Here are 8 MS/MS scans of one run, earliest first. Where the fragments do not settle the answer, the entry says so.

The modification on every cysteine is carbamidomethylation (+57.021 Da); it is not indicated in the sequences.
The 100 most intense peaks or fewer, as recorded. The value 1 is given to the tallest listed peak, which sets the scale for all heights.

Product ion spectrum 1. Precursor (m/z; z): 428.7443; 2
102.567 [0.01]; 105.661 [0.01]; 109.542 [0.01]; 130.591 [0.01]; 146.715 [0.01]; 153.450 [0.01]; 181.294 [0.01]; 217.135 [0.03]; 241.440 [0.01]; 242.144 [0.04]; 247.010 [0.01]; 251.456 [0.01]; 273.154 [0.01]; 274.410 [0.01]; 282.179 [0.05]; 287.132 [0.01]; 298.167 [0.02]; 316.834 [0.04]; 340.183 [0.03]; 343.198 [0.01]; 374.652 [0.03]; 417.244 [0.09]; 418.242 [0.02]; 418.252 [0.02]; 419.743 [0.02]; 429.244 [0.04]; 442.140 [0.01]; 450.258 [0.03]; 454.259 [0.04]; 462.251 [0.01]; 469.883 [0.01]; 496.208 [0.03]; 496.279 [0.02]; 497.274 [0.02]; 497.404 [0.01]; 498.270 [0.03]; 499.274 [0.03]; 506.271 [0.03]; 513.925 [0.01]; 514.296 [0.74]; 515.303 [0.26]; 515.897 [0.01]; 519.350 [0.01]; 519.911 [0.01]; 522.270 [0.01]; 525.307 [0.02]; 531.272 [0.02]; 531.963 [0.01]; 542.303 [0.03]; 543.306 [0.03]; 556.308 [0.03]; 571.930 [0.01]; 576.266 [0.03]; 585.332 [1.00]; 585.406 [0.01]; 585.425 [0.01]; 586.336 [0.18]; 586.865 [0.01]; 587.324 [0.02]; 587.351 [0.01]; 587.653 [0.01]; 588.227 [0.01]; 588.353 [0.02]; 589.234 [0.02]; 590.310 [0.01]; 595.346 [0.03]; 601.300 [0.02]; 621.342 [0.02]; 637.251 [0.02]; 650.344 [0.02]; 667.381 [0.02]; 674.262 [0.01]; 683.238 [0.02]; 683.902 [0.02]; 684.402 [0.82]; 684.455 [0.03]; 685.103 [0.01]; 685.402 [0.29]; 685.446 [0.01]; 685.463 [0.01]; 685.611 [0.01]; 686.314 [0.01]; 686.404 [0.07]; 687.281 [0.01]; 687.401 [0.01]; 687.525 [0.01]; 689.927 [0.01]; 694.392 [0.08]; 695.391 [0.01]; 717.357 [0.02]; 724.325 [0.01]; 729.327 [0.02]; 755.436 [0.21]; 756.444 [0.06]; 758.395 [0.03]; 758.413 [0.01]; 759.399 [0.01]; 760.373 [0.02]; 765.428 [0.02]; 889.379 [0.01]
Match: TAVAPIER
Posterior probability: 0.95
Chemical formula: C37H65N11O12 | Monoisotopic mass: 855.4814 Da
Matched peaks:
mz,ion
282.18,internal-API
287.13,y2-17
340.18,internal-PIE
343.20,b4
417.24,y3
418.25,y3 iso1
419.74,precursor-18^2+
497.27,y4-17
514.30,y4
515.30,y4 iso1
585.33,y5
586.34,y5 iso1
667.38,y6-17
684.40,y6
685.40,y6 iso1
755.44,y7
756.44,y7 iso1

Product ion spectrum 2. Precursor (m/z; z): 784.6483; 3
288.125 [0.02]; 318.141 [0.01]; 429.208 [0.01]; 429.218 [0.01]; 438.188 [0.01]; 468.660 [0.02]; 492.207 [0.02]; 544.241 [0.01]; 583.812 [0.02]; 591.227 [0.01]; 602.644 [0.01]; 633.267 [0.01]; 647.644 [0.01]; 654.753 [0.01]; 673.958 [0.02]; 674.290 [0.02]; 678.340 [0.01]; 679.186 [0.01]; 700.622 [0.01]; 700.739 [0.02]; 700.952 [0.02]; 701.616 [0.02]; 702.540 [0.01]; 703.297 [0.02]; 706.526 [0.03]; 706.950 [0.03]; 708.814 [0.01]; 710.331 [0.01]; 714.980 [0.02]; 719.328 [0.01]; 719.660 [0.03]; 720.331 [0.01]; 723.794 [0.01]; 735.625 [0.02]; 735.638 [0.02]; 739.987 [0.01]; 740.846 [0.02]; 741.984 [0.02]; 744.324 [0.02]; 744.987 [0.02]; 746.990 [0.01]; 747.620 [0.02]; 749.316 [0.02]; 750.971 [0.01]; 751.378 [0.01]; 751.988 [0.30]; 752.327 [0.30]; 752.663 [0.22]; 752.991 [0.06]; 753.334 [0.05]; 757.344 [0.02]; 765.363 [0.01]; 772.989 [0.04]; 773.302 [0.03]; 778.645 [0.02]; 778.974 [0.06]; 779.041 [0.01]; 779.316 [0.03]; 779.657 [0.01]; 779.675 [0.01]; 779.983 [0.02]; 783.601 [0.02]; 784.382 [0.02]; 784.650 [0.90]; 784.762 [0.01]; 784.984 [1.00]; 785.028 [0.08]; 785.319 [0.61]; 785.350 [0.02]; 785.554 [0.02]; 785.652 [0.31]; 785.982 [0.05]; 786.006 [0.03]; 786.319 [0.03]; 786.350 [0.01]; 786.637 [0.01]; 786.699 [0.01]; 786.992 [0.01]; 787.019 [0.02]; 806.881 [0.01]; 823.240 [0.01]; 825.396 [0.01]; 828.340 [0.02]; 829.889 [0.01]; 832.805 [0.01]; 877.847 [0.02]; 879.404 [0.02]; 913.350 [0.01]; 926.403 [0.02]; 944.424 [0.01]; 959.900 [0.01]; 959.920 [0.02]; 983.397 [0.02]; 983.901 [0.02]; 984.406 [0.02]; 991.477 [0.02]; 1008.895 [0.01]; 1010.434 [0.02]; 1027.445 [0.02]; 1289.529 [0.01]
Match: FSTYTSDKDENKLS[Phospho]EAS[Phospho]GGR
Posterior probability: 0.90
Chemical formula: C91H144N26O43P2 | Monoisotopic mass: 2350.9356 Da
Matched peaks:
mz,ion
318.14,b3-18
429.22,y5-98
468.66,y8^2+
708.81,b12^2+
735.63,y19^3+
751.99,precursor-98^3+
752.33,precursor-98^3+ iso1
752.66,precursor-98^3+ iso2
752.99,precursor-98^3+ iso3
765.36,b13^2+
778.65,precursor-18^3+
778.97,precursor-17^3+
784.65,precursor^3+
784.98,precursor^3+ iso1
785.32,precursor^3+ iso2
785.65,precursor^3+ iso3
823.24,y7
959.92,y17-98^2+
983.40,b17-98^2+
983.90,b17-98^2+ iso1
984.41,b17-98^2+ iso2
1008.90,y17^2+
1010.43,y18-98^2+
1027.45,b9-18

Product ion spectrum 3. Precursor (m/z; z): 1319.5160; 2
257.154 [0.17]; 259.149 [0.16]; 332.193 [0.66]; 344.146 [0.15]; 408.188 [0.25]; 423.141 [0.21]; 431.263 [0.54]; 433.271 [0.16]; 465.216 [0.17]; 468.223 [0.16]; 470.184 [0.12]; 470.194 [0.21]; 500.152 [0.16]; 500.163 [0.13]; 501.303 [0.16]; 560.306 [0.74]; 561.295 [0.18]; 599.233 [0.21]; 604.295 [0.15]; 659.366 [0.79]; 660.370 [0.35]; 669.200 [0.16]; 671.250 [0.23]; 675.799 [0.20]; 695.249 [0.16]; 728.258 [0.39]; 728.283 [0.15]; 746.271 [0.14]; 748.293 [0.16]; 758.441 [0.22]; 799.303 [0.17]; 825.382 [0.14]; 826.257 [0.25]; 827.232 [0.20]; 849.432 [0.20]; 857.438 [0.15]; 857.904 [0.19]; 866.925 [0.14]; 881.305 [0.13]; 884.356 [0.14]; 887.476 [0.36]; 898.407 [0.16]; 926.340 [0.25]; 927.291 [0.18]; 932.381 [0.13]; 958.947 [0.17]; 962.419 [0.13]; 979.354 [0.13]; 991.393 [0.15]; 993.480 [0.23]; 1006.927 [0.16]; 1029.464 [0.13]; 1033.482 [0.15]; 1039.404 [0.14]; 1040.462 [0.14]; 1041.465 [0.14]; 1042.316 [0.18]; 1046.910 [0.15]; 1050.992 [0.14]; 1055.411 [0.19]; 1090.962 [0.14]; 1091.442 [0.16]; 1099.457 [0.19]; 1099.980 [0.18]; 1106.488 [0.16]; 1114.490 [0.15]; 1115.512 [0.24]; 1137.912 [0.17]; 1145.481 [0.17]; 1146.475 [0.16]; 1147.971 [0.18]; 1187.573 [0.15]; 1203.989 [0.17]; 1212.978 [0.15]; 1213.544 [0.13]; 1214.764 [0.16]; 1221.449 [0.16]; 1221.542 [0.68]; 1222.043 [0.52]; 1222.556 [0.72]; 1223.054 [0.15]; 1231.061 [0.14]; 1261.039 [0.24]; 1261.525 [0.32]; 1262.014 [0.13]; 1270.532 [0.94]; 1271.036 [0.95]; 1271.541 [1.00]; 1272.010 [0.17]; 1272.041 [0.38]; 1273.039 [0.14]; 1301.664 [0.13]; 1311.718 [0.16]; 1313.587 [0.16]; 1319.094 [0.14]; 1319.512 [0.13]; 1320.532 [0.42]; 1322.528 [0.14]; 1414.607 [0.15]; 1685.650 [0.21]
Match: VDEDS[Phospho]AEDTQS[Phospho]NDGKEVVEVGQK
Posterior probability: 0.60
Also possible: VDEDSAEDT[Phospho]QS[Phospho]NDGKEVVEVGQK (0.25); VDEDS[Phospho]AEDT[Phospho]QSNDGKEVVEVGQK (0.15)
Localization is not certain.
Matched peaks, taking the likeliest candidate:
mz,ion
332.19,y3
344.15,b3
431.26,y4
560.31,y5
599.23,b6-98
659.37,y6
660.37,y6 iso1
728.28,b7-98
758.44,y7
826.26,b7
857.90,y16-98^2+
887.48,y8
898.41,y16-17^2+
962.42,y17-18^2+
1006.93,y18^2+
1041.47,y19-98^2+
1042.32,b9
1055.41,b19-98^2+
1147.97,y20^2+
1203.99,y21-17^2+
1270.53,precursor-98^2+
1271.04,precursor-98^2+ iso1
1271.54,precursor-98^2+ iso2
1272.04,precursor-98^2+ iso3
1301.66,y12

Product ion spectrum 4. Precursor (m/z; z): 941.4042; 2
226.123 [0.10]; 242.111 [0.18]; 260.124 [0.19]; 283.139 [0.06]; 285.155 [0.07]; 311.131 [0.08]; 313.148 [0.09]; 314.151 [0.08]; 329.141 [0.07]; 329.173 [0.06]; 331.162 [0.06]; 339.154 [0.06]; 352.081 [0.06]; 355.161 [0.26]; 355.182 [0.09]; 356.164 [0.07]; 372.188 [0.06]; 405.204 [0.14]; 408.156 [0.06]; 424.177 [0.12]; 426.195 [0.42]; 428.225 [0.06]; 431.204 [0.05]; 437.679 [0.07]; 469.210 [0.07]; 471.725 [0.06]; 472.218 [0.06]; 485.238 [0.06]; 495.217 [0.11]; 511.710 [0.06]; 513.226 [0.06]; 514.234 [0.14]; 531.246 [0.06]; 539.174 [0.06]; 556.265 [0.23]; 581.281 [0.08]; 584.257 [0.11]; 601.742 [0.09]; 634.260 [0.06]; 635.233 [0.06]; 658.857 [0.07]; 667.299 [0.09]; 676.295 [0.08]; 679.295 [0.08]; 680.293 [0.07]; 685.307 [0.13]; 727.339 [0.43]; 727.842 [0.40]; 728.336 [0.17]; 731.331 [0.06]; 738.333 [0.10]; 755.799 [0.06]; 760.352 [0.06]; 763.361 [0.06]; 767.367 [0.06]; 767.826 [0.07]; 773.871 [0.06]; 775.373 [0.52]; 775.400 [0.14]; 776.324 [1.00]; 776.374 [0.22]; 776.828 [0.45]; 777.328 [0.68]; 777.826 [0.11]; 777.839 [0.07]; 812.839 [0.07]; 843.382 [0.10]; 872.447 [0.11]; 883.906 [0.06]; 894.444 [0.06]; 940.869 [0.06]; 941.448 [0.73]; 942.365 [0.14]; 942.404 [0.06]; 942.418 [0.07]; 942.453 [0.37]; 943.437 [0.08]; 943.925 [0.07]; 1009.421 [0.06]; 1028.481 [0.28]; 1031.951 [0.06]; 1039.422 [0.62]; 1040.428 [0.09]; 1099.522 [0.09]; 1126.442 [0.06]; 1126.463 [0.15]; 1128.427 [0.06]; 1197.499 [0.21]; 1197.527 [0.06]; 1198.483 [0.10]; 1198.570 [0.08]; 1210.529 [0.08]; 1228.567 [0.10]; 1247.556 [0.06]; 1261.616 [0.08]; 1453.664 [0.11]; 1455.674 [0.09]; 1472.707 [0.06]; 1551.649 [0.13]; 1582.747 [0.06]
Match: ASTAPGAEASPS[Phospho]PCITER
Posterior probability: 0.95
Chemical formula: C73H121N22O32PS | Monoisotopic mass: 1880.7976 Da
Matched peaks:
mz,ion
242.11,b3-18
260.12,b3
313.15,b4-18
331.16,b4
355.16,internal-PGAE
356.16,internal-PGAE iso1
405.20,y3
426.20,internal-PGAEA
472.22,internal-PCIT
485.24,b6
513.23,internal-PGAEAS
556.27,b7
667.30,b8-18
685.31,b8
727.34,y14-98^2+
727.84,y14-98^2+ iso1
738.33,b9-18
767.83,y14-17^2+
775.37,y6
776.32,y14^2+
776.37,y6 iso1
776.83,y14^2+ iso1
777.33,y14^2+ iso2
777.83,y14^2+ iso3
843.38,b10
1028.48,y9-98
1039.42,y8
1040.43,y8 iso1
1099.52,y10-98
1126.46,y9
1197.50,y10
1228.57,y11-98
1453.66,y14-98
1551.65,y14

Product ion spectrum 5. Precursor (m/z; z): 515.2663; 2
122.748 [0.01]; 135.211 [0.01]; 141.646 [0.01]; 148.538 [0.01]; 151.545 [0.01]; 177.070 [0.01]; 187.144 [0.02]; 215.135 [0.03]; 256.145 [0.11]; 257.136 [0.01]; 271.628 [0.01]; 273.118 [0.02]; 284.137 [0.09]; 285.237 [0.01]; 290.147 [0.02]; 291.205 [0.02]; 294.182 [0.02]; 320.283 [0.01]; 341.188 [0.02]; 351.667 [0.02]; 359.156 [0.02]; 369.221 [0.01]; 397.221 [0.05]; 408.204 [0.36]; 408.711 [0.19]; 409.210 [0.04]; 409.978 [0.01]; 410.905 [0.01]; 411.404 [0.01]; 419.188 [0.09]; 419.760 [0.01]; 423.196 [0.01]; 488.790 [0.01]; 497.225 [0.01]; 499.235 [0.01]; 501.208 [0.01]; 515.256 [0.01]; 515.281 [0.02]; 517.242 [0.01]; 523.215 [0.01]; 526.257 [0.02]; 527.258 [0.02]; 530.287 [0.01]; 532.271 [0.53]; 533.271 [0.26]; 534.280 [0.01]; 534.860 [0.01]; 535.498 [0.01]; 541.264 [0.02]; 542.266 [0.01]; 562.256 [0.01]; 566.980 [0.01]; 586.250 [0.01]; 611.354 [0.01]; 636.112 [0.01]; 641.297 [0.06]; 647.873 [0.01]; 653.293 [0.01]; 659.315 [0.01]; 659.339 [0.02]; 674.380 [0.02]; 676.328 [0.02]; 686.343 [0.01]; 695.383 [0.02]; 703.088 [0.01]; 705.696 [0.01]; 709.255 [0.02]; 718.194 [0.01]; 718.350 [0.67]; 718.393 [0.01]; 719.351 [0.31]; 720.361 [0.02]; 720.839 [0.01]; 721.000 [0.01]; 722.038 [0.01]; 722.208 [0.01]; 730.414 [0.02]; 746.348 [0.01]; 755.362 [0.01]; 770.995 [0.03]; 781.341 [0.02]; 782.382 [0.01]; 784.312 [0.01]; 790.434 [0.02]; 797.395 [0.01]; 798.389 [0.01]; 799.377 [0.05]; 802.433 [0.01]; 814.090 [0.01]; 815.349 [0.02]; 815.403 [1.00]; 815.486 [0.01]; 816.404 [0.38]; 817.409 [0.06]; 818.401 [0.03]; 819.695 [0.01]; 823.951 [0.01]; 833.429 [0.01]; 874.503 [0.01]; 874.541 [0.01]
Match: TIPWLEDR
Posterior probability: 0.90
Chemical formula: C47H72N12O14 | Monoisotopic mass: 1028.5291 Da
Matched peaks:
mz,ion
187.14,a2
215.14,b2
256.15,internal-PW-28
273.12,y2-17
284.14,internal-PW
290.15,y2
294.18,b3-18
397.22,internal-IPW
408.20,y6^2+
419.19,y3
532.27,y4
533.27,y4 iso1
534.28,y4 iso2
611.35,b5
718.35,y5
719.35,y5 iso1
720.36,y5 iso2
797.40,y6-18
815.40,y6
816.40,y6 iso1
817.41,y6 iso2

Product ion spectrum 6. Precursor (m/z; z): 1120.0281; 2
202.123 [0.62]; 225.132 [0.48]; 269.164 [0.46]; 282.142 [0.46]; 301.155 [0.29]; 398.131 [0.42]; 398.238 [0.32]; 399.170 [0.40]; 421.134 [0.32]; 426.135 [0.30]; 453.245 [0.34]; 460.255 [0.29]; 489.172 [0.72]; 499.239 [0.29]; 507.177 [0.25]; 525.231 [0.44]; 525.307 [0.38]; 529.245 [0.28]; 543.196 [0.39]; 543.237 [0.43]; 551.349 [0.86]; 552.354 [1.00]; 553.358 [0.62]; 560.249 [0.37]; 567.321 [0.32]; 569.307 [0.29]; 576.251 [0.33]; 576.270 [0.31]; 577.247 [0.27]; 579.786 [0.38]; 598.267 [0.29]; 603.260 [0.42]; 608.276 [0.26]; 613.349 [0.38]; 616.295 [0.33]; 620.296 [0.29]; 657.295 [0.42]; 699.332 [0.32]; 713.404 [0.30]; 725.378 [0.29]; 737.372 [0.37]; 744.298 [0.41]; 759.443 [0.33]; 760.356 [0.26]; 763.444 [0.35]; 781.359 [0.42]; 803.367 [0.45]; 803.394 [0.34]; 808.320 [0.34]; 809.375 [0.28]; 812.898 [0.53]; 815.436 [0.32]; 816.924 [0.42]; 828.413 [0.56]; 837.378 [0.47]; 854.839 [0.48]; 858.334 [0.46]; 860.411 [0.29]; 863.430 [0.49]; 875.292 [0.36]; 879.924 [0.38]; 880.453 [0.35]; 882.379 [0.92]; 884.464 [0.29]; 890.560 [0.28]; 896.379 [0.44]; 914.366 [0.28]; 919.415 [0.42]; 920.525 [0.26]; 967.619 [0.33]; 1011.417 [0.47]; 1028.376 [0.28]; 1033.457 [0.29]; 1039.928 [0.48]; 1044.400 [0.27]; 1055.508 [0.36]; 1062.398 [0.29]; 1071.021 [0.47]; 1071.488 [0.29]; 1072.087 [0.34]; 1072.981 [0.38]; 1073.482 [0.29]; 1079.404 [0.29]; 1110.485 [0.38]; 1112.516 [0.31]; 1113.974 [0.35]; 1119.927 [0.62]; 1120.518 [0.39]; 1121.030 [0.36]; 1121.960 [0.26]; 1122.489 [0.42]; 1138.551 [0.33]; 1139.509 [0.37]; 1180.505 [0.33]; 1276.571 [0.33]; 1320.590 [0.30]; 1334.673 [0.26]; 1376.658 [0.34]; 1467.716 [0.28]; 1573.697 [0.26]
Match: no reliable match

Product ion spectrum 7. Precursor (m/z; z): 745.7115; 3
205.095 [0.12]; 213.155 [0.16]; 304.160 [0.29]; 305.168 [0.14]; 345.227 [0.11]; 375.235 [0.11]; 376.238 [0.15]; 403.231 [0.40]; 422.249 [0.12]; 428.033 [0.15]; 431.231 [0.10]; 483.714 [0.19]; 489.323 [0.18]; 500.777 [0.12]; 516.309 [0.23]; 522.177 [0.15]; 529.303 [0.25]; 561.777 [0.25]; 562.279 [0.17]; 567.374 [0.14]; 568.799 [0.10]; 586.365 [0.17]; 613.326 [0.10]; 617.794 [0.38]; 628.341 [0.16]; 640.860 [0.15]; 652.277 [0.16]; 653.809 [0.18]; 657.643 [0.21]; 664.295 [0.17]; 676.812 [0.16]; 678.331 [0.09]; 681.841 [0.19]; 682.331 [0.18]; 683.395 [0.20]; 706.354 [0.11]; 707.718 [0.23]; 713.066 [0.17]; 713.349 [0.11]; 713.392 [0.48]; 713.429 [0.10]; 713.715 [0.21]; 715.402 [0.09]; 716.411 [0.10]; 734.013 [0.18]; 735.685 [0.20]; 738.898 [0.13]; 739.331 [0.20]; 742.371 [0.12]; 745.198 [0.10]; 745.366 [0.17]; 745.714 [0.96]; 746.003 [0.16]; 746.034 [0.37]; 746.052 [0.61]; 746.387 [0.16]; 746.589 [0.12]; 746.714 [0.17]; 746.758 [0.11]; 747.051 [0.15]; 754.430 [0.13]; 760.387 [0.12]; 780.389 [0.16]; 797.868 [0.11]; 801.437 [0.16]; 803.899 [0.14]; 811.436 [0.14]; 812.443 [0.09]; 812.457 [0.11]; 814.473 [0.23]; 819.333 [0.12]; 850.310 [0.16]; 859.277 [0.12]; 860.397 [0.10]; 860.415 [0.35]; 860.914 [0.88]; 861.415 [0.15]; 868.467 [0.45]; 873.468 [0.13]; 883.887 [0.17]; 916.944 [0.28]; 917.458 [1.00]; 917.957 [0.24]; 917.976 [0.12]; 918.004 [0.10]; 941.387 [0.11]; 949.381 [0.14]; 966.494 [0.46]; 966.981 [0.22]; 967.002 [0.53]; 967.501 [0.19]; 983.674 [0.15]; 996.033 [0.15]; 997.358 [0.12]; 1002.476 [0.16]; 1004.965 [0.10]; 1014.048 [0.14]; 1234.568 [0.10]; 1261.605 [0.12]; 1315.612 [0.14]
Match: FGVVLDEIKPSS[Phospho]APELQAVR
Posterior probability: 0.80
Also possible: FGVVLDEIKPS[Phospho]SAPELQAVR (0.20)
Localization is not certain.
Matched peaks, taking the likeliest candidate:
mz,ion
205.10,b2
304.16,b3
345.23,y3
375.24,a4
403.23,b4
516.31,b5
568.80,y11-98^2+
586.37,y5
613.33,b6-18
617.79,y11^2+
676.81,b12^2+
681.84,y12^2+
713.07,precursor-98^3+
715.40,y6
742.37,b7-18
745.71,precursor^3+
746.05,precursor^3+ iso1
746.39,precursor^3+ iso2
746.71,precursor^3+ iso3
760.39,b7
811.44,y15-98^2+
812.46,y7
860.42,y15^2+
873.47,b8
916.94,y16^2+
966.49,y17^2+
967.00,y17^2+ iso1
967.50,y17^2+ iso2
1234.57,y11

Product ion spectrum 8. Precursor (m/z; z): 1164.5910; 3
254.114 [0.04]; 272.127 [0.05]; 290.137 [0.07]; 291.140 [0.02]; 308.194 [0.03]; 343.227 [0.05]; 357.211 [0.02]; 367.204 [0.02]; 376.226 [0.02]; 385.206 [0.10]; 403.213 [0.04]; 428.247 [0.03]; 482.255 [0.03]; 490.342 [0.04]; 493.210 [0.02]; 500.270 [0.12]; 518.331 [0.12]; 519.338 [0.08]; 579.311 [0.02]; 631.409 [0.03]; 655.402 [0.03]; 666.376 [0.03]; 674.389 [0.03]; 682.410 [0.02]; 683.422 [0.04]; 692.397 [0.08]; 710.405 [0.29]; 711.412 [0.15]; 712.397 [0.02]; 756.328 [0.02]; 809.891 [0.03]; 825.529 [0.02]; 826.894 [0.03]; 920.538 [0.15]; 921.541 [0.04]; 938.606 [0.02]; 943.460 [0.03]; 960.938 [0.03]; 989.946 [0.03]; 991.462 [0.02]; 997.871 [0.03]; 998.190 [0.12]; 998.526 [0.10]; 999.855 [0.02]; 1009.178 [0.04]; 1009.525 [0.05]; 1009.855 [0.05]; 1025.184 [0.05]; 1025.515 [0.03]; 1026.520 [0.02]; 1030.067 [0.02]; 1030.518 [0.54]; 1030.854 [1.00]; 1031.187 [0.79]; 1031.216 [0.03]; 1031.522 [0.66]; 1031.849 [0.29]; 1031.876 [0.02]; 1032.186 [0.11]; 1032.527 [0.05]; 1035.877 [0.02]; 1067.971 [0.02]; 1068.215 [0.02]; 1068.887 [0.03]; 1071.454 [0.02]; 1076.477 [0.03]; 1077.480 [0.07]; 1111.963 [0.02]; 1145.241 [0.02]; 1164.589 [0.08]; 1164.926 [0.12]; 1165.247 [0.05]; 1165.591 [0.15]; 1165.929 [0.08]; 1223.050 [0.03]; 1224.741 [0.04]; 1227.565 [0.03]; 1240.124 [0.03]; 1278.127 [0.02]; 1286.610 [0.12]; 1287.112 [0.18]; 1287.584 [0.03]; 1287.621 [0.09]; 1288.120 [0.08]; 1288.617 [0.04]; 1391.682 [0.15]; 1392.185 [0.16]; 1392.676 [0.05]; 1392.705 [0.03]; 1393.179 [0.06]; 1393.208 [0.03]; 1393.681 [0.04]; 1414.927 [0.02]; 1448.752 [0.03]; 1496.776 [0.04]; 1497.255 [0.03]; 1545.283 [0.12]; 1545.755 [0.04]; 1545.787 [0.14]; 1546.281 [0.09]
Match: TSTLPPLPLPPLLPGDDDM[Oxidation]DS[Phospho]PKETLPSKPVK
Posterior probability: 0.55
Also possible: TSTLPPLPLPPLLPGDDDM[Oxidation]DSPKET[Phospho]LPSKPVK (0.25); TSTLPPLPLPPLLPGDDDM[Oxidation]DSPKETLPS[Phospho]KPVK (0.05)
Localization is not certain.
Matched peaks, taking the likeliest candidate:
mz,ion
272.13,b3-18
290.14,b3
291.14,b3 iso1
308.19,internal-LPP
343.23,y3
385.21,b4-18
403.21,b4
482.26,b5-18
500.27,b5
518.33,internal-PPLPL
519.34,internal-PPLPL iso1
579.31,b6-18
655.40,y6
666.38,internal-PKETLP
682.41,a7
692.40,b7-18
710.41,b7
711.41,b7 iso1
826.89,y14^2+
920.54,b9
921.54,b9 iso1
1067.97,y19-17^2+
1068.22,y29^3+
1076.48,y19^2+
1164.59,precursor^3+
1164.93,precursor^3+ iso1
1278.13,y23-17^2+
1286.61,y23^2+
1287.11,y23^2+ iso1
1287.62,y23^2+ iso2
1288.12,y23^2+ iso3
1391.68,y25^2+
1392.19,y25^2+ iso1
1392.68,y25^2+ iso2
1393.18,y25^2+ iso3
1496.78,y27^2+
1545.28,y28^2+
1545.79,y28^2+ iso1
1546.28,y28^2+ iso2

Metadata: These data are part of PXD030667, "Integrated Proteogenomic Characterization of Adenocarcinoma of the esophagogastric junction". The biological material was derived from Homo sapiens. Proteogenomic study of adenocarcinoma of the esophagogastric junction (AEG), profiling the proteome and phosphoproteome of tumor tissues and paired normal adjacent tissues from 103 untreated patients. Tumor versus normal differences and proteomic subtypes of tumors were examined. The proteins underwent trypsin digestion. Acquired on autoflex.